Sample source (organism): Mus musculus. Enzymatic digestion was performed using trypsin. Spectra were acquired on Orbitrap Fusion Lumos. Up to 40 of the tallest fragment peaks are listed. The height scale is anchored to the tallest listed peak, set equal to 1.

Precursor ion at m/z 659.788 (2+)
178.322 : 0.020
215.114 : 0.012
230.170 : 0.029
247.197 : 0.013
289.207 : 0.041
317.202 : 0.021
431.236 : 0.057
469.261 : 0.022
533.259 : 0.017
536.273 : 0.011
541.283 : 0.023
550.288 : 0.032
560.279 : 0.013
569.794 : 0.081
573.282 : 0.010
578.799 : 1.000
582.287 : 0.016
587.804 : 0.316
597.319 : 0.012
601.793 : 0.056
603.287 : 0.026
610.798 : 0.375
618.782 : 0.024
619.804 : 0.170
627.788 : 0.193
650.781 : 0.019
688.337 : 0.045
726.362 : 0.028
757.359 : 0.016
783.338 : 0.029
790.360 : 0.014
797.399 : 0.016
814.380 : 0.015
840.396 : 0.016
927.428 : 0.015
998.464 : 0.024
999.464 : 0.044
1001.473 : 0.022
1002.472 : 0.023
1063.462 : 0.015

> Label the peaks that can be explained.
431.236 [y4] | 560.279 [y5] | 688.337 [y6] | 317.202 [b1] | 215.114 [y2-NH3] | 757.359 [y7-H3PO4] | 533.259 [b3-H3PO4] | 790.360 [b5-H3PO4] | 573.282 [b8-H3PO4^2] | 289.207 [a1] | 610.798 [p-H3PO4^2] | 627.788 [p-CH4SO^2] | 650.781 [p-H2O^2] | 230.170 [tag ion]

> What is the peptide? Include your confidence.
(+229.16)-SM(+15.99)S(+79.97)QEAQRG, high

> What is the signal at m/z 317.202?
The peak at m/z 317.202 is the ion b1, which here means the first residue (S), charge 1+.

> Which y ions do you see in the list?
y4, y5 and y6.